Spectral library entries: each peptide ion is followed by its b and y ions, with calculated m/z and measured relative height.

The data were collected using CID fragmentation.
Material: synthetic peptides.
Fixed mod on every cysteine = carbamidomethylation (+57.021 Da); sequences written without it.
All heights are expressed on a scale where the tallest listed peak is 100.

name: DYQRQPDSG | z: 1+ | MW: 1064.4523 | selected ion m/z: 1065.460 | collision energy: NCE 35
|质荷比|相对强度 %|归属|
|---:|---:|---:|
|563.257|7|b4|
|659.311|1|y6|
|691.316|9|b5|
|787.369|1|y7|
|788.369|18|b6|
|903.396|100|b7|
|950.433|84|y8|
|990.428|4|b8|

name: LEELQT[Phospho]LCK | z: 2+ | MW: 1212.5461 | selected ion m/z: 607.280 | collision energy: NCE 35
|质荷比|相对强度 %|归属|
|---:|---:|---:|
|243.134|69|b2|
|307.143|25|y2|
|372.177|40|b3|
|420.228|27|y3|
|421.696|5|y6++|
|485.261|27|b4|
|486.217|17|y7++|
|550.738|13|y8++|
|601.242|15|y4|
|613.319|5|b5|
|729.300|38|y5|
|794.333|2|b6|
|842.384|58|y6|
|907.417|3|b7|
|971.427|100|y7|
|1067.448|7|b8|
|1100.469|4|y8|

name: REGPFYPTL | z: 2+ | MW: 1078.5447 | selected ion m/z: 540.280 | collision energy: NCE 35
|质荷比|相对强度 %|归属|
|---:|---:|---:|
|233.150|3|y2|
|330.202|73|y3|
|424.208|9|b7++|
|474.732|25|b8++|
|493.266|10|y4|
|587.294|11|b5|
|750.357|100|b6|
|948.457|7|b8|

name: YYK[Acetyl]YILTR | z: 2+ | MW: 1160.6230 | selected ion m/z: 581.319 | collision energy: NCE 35
|质荷比|相对强度 %|归属|
|---:|---:|---:|
|175.119|2|y1|
|276.167|15|y2|
|327.134|14|b2|
|389.251|34|y3|
|418.255|18|y6++|
|497.239|76|b3|
|499.787|18|y7++|
|502.335|28|y4|
|660.303|13|b4|
|665.398|100|y5|
|773.387|18|b5|
|835.504|89|y6|
|886.471|13|b6|
|987.519|5|b7|
|998.567|4|y7|

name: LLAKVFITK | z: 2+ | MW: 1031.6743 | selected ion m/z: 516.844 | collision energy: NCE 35
|质荷比|相对强度 %|归属|
|---:|---:|---:|
|147.113|1|y1|
|227.175|20|b2|
|248.160|10|y2|
|298.213|5|b3|
|361.245|5|y3|
|368.242|6|y6++|
|403.760|58|y7++|
|426.307|3|b4|
|443.792|1|b8++|
|460.302|50|y8++|
|508.313|23|y4|
|525.376|5|b5|
|607.381|35|y5|
|672.444|6|b6|
|735.476|24|y6|
|785.528|15|b7|
|806.513|100|y7|
|886.576|13|b8|
|919.598|4|y8|

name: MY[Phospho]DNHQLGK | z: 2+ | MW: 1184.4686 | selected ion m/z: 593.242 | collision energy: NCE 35
|质荷比|相对强度 %|归属|
|---:|---:|---:|
|204.134|31|y2|
|223.142|2|y4++|
|317.218|35|y3|
|348.693|10|y6++|
|371.107|3|b5++|
|375.077|59|b2|
|406.206|11|y7++|
|435.136|10|b6++|
|445.277|47|y4|
|490.104|56|b3|
|491.678|27|b7++|
|520.189|26|b8++|
|527.721|87|y8++|
|582.336|46|y5|
|604.147|7|b4|
|696.379|67|y6|
|741.206|65|b5|
|811.406|98|y7|
|869.265|70|b6|
|982.349|100|b7|
|1039.370|63|b8|
|1054.435|21|y8|

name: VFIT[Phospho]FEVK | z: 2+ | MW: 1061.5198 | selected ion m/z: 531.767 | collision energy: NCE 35
|质荷比|相对强度 %|归属|
|---:|---:|---:|
|246.181|12|y2|
|247.144|45|b2|
|360.228|6|b3|
|375.224|6|y3|
|482.233|79|y7++|
|522.292|27|y4|
|688.311|2|b5|
|703.306|22|y5|
|816.390|100|y6|
|817.353|42|b6|
|916.422|6|b7|
|963.459|8|y7|

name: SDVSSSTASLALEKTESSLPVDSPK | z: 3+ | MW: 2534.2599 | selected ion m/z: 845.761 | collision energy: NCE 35
|质荷比|相对强度 %|归属|
|---:|---:|---:|
|302.135|5|b3|
|331.198|4|y3|
|389.167|4|b4|
|446.225|2|y4|
|476.199|2|b5|
|545.293|2|y5|
|563.231|2|b6|
|580.296|1|y11++|
|642.346|44|y6|
|644.343|10|y12++|
|664.278|2|b7|
|688.849|2|b14++|
|708.864|9|y13++|
|735.316|4|b8|
|739.373|6|b15++|
|755.430|9|y7|
|765.406|11|y14++|
|800.925|17|y15++|
|803.894|21|b16++|
|822.348|4|b9|
|857.467|3|y16++|
|890.926|3|b18++|
|900.983|25|y17++|
|929.494|40|y9|
|935.432|2|b10|
|936.502|23|y18++|
|947.468|12|b19++|
|987.026|26|y19++|
|1006.469|3|b11|
|1030.542|39|y20++|
|1045.529|2|b21++|
|1058.536|10|y10|
|1074.057|51|y21++|
|1103.042|2|b22++|
|1117.573|100|y22++|
|1119.553|4|b12|
|1146.558|2|b23++|
|1159.584|7|y11|
|1167.108|20|y23++|
|1248.595|3|b13|
|1376.690|1|b14|

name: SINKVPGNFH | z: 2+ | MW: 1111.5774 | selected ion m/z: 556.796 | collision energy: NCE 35
|质荷比|相对强度 %|归属|
|---:|---:|---:|
|201.123|4|b2|
|303.145|3|y2|
|315.166|5|b3|
|399.716|2|y7++|
|417.188|3|y3|
|443.261|19|b4|
|456.738|46|y8++|
|474.210|5|y4|
|479.261|2|b9++|
|513.280|5|y9++|
|542.330|67|b5|
|571.262|100|y5|
|639.382|2|b6|
|670.331|27|y6|
|696.404|2|b7|
|798.426|5|y7|
|810.447|3|b8|
|912.469|10|y8|
|957.515|11|b9|

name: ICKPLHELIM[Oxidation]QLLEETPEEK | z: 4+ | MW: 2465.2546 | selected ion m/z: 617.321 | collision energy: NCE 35
|质荷比|相对强度 %|归属|
|---:|---:|---:|
|251.629|2|y4++|
|274.122|1|b2|
|276.155|3|y2|
|302.153|2|y5++|
|375.210|1|b6++|
|405.198|1|y3|
|417.891|4|b10+++|
|431.195|7|y7++|
|439.731|3|b7++|
|460.577|34|b11+++|
|487.737|15|y8++|
|496.273|2|b8++|
|498.272|68|b12+++|
|499.270|39|b4|
|502.251|22|y4|
|535.967|40|b13+++|
|544.280|4|y9++|
|552.815|6|b9++|
|578.981|46|b14+++|
|603.298|25|y5|
|608.309|21|y10++|
|621.995|3|b15+++|
|626.333|11|b10++|
|656.671|28|y16+++|
|681.826|4|y11++|
|688.029|3|b17+++|
|690.362|46|b11++|
|731.043|5|b18+++|
|731.721|1|y18+++|
|732.341|30|y6|
|738.369|3|y12++|
|746.904|100|b12++|
|749.413|4|b6|
|774.057|6|b19+++|
|785.064|2|y19+++|
|794.911|7|y13++|
|803.446|40|b13++|
|859.432|1|y14++|
|861.384|56|y7|
|867.968|14|b14++|
|878.455|1|b7|
|932.489|8|b15++|
|974.468|31|y8|
|983.013|3|b16++|
|984.503|1|y16++|

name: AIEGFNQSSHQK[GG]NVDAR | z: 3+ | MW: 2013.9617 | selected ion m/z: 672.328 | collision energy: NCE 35
|质荷比|相对强度 %|归属|
|---:|---:|---:|
|246.156|29|y2|
|287.651|1|y5++|
|314.171|4|b3|
|361.183|2|y3|
|371.193|2|b4|
|460.251|3|y4|
|472.749|3|y7++|
|518.261|5|b5|
|541.279|4|y8++|
|574.294|7|y5|
|584.794|10|y9++|
|600.276|2|b11++|
|628.311|17|y10++|
|632.304|3|b6|
|692.340|8|y11++|
|721.345|7|b12++|
|749.361|33|y12++|
|760.362|3|b7|
|778.366|4|b13++|
|816.432|2|y6|
|822.896|20|y13++|
|827.900|5|b14++|
|847.394|2|b8|
|851.406|84|y14++|
|885.414|61|b15++|
|915.927|100|y15++|
|944.491|2|y7|

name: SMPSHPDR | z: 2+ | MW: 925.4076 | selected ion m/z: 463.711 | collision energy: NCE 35
|质荷比|相对强度 %|归属|
|---:|---:|---:|
|175.119|1|y1|
|219.080|3|b2|
|262.632|4|y4++|
|354.675|100|y6++|
|387.199|5|y3|
|524.258|2|y4|
|540.224|2|b5|
|611.290|2|y5|
|708.342|24|y6|
|752.303|1|b7|

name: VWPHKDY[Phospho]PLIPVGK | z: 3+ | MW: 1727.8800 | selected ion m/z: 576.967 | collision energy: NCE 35
|质荷比|相对强度 %|归属|
|---:|---:|---:|
|286.155|10|b2|
|362.242|2|y7++|
|400.255|4|y4|
|503.713|2|b7++|
|513.340|1|y5|
|665.323|2|b10++|
|673.847|3|y11++|
|713.850|2|b11++|
|722.373|100|y12++|
|723.476|23|y7|
|815.413|1|y13++|

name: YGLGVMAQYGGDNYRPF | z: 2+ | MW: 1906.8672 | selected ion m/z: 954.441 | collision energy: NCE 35
|质荷比|相对强度 %|归属|
|---:|---:|---:|
|334.176|1|b3|
|391.198|5|b4|
|419.240|21|y3|
|463.212|6|y8++|
|490.266|14|b5|
|544.743|3|y9++|
|582.303|15|y4|
|608.773|2|y10++|
|621.307|11|b6|
|644.291|3|y11++|
|692.344|16|b7|
|696.346|32|y5|
|709.812|6|y12++|
|759.346|4|y13++|
|787.856|4|y14++|
|811.373|12|y6|
|820.402|27|b8|
|823.375|76|b15++|
|844.398|15|y15++|
|868.395|28|y7|
|871.901|8|b16++|
|872.909|11|y16++|
|925.416|100|y8|
|983.466|22|b9|
|1040.487|13|b10|
|1088.480|96|y9|
|1097.508|4|b11|
|1212.535|16|b12|
|1216.538|43|y10|
|1287.575|65|y11|
|1326.578|7|b13|
|1418.616|63|y12|
|1489.642|15|b14|
|1517.684|5|y13|
|1574.706|5|y14|
|1645.743|30|b15|